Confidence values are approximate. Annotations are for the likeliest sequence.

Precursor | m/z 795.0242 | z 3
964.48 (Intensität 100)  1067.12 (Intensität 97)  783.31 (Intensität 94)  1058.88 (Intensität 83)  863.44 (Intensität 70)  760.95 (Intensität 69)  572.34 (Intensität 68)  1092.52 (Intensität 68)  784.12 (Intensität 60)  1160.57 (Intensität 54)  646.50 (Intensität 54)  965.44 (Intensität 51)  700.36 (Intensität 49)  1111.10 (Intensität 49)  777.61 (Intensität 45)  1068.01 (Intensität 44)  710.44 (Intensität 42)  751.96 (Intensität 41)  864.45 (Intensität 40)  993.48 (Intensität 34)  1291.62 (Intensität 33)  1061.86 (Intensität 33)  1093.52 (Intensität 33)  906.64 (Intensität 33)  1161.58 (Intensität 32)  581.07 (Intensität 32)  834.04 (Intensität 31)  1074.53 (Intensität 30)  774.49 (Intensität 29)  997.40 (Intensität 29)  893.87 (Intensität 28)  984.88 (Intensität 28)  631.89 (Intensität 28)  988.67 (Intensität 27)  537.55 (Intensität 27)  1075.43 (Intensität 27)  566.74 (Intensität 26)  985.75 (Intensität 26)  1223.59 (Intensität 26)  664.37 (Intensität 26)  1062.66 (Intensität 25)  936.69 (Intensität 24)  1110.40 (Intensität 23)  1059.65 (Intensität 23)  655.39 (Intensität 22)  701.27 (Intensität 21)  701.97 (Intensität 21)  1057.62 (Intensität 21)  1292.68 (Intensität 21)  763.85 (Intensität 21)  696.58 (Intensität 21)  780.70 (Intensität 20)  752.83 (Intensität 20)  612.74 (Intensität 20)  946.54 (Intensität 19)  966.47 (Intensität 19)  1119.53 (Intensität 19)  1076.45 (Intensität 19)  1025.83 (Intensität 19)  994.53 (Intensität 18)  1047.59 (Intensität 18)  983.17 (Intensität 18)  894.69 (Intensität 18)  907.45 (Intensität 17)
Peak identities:
* 572.34 = y4
* 700.36 = y5 +Q
* 863.44 = y6 +Y
* 964.48 = y7 +T
* 1092.52 = y8 +Q
* 1223.59 = y9 +M
* 993.48 = y15 2+
* 1067.12 = y16 2+ +F
* 1047.59 = b8
* 1160.57 = b9 +L
* 581.07 = b9 2+
* 1291.62 = b10 +M
* 646.50 = b10 2+
* 710.44 = b11 2+ +Q
* 760.95 = b12 2+ +T
* 906.64 = b14 2+ +YQ
* 1061.86 = b16 2+ +YF
* 701.27 = y5 isotope
* 864.45 = y6 isotope
* 965.44 = y7 isotope
* 1093.52 = y8 isotope
* 1161.58 = b9 isotope
* 1292.68 = b10 isotope
Proposed peptide: YSFDDKQYLMQTYQYFDK
Certainty: confident
Elemental formula: C111H151N23O34S | Calculated mass: 2382.0515 Da | Mass error: -0.3 ppm | Explained intensity: 47% | Precursor neutral mass: 2382.051 Da

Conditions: The study covers Bathymodiolus thermophilus and Bathymodiolus azoricus. Conditions of this sample: material: gill tissue. The digesting enzyme was trypsin. Fragment m/z values are accurate only to about 0.5.